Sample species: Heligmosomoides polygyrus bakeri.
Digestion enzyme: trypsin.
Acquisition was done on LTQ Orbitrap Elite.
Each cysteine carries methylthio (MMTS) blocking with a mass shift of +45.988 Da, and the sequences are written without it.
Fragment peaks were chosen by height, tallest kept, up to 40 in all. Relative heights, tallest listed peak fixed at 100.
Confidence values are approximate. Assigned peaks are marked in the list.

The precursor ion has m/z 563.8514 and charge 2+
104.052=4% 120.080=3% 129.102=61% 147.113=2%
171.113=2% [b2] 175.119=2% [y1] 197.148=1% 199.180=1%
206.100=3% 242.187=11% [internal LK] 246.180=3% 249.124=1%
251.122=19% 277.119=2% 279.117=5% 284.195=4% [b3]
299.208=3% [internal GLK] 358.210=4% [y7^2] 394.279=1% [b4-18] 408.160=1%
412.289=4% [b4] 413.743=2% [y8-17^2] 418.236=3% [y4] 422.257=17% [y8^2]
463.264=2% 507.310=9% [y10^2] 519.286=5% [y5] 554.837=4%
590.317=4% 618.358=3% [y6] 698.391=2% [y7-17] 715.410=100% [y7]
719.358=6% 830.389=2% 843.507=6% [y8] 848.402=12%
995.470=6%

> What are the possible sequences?
1. LGLKPVTGVSR [99%]

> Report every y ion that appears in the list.
y1, y4, y5, y6, y7, y8 and y10.